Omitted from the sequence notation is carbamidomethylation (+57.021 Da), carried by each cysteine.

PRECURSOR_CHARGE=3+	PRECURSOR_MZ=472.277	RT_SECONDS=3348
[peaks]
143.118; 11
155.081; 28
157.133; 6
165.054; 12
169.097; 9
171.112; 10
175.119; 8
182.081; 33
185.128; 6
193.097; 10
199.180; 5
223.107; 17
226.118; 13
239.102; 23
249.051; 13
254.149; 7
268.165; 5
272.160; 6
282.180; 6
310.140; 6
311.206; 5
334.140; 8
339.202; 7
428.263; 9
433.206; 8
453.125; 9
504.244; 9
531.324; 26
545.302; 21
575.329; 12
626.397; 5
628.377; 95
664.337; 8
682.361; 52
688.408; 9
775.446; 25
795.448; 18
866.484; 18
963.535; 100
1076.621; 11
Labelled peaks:
| m/z | ion |
|---|---|
| 175.119 | y1 +R |
| 545.302 | y4 +EQL |
| 682.361 | y5 +H |
| 795.448 | y6 +I |
| 866.484 | y7 +A |
| 963.535 | y8 +P |
| 1076.621 | y9 +L |
| 155.081 | b2 +(+26.02)-AG |
| 226.118 | b3 +A |
| 339.202 | b4 +L |
| 531.324 | b6-H2O |
| 311.206 | a4 |
| 157.133 | int AL-CO |
| 169.097 | int PA |
| 185.128 | int AL |
| 282.180 | int LPA |
Possible identities:
- (+26.02)-AGALLPAIHEQLR | strong
Share of listed intensity explained: 49%; Cleavages seen: 9 of 12; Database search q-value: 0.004; Protein match: Laminin subunit alpha-5 (LAMA5, O15230); Location: 2181-2193; Organism: Homo sapiens; Observed mass: 1413.809 Da

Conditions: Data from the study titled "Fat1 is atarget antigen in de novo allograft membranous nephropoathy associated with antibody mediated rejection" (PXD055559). The sample was obtained from Homo sapiens. Recorded for this sample: material: kidney allograft glomeruli (laser-microdissected, FFPE). The digest was prepared with trypsin. The mass spectrometer was Q Exactive.